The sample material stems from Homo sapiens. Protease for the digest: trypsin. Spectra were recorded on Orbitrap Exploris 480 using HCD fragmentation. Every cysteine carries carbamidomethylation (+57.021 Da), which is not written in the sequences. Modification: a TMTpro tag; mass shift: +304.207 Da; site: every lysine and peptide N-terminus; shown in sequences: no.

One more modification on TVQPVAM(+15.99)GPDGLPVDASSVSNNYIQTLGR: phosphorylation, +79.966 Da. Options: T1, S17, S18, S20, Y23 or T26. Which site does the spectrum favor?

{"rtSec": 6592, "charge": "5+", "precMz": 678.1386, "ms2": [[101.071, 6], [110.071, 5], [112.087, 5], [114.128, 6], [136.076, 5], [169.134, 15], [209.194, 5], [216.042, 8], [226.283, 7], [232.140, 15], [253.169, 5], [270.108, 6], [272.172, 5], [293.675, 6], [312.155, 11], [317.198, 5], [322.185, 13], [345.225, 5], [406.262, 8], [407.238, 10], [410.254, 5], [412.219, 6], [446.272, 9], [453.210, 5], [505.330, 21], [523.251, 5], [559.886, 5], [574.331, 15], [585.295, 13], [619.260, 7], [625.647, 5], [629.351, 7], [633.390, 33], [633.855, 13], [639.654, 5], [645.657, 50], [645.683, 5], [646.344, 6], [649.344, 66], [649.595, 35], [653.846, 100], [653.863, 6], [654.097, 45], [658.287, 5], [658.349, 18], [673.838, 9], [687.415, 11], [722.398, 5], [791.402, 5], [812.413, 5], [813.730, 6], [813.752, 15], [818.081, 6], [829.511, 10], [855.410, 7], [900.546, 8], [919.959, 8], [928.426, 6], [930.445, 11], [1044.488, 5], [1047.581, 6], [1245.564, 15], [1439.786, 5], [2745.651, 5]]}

Site = Y23; peptide = TVQPVAM(+15.99)GPDGLPVDASSVSNNY(+79.97)IQTLGR. For y7 at 930.445 and y8 at 1044.488, Y23 gives a match and placement on S20 gives none. y4 at 446.272, y5 at 574.331 and y6 at 687.415 can be matched with the modification on Y23, but not with it on T26. Checked against y7 at 930.445, y8 at 1044.488 and y10 at 1245.564: Y23 fits, no fit for S18.

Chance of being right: 99%
Peaks accounted for: 101.071 [imm Q]; 112.087 [imm R-NH3]; 136.076 [imm Y]; 216.042 [imm Y(ph)]; 232.140 [y2]; 270.108 [internal GPD]; 312.155 [internal PVD]; 345.225 [y3]; 406.262 [b1]; 446.272 [y4]; 505.330 [b2]; 574.331 [y5]; 633.390 [b3]; 687.415 [y6]; 829.511 [b5]; 900.546 [b6]; 930.445 [y7]; 1044.488 [y8]; 1047.581 [b7]; 1245.564 [y10]